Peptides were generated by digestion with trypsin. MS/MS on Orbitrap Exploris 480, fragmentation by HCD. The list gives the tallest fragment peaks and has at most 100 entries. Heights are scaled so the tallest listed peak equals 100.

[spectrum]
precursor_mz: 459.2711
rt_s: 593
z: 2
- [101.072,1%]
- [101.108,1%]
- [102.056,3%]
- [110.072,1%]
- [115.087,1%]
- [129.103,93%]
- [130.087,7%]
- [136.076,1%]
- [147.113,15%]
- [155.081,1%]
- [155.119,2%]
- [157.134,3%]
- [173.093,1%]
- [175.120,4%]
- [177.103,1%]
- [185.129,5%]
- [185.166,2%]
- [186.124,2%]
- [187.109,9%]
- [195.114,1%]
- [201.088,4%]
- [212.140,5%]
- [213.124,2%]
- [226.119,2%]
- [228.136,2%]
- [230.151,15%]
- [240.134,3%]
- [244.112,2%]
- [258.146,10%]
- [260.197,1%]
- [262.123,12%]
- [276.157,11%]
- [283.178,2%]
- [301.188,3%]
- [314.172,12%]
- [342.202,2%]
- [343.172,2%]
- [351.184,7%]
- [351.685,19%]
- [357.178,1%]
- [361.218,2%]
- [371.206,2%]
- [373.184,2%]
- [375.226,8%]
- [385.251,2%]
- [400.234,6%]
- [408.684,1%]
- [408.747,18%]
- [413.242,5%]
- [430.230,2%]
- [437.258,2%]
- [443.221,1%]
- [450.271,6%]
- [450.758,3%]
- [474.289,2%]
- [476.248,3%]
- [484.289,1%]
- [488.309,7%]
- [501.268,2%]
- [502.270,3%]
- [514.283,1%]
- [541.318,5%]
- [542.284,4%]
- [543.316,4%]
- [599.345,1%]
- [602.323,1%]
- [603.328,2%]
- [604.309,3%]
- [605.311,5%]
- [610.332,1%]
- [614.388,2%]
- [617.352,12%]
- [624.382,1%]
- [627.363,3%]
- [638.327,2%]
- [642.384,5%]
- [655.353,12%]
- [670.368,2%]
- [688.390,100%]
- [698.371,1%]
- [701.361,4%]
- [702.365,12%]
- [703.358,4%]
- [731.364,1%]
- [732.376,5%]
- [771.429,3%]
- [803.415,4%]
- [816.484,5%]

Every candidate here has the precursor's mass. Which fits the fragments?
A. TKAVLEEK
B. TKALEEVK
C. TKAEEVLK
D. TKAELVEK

Choose D, TKAELVEK.

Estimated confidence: high, 99%
Labelled peaks: {"immonium K": 101.108, "immonium E": 102.056, "y1-H2O": 129.103, "y1-NH3": 130.087, "y1": 147.113, "int AE-CO": 173.093, "int AE": 201.088, "b2-H2O": 212.140, "b2-NH3": 213.124, "b2": 230.151, "y2-H2O": 258.146, "y2": 276.157, "b3-H2O": 283.178, "b3": 301.188, "int AEL": 314.172, "int ELV": 342.202, "y3": 375.226, "y7-NH3++": 400.234, "y7++": 408.747, "int AELV": 413.242, "b4": 430.230, "precursor-NH3++": 450.758, "y4": 488.309, "b5": 543.316, "y5-H2O": 599.345, "a6": 614.388, "y5": 617.352, "b6": 642.384, "y6": 688.390, "b7": 771.429, "y7": 816.484}
Probably mixed in: DVPQDSVR (2+), giving y1 175.120, y3 361.218, y4 476.248, y5 604.309, y6 701.361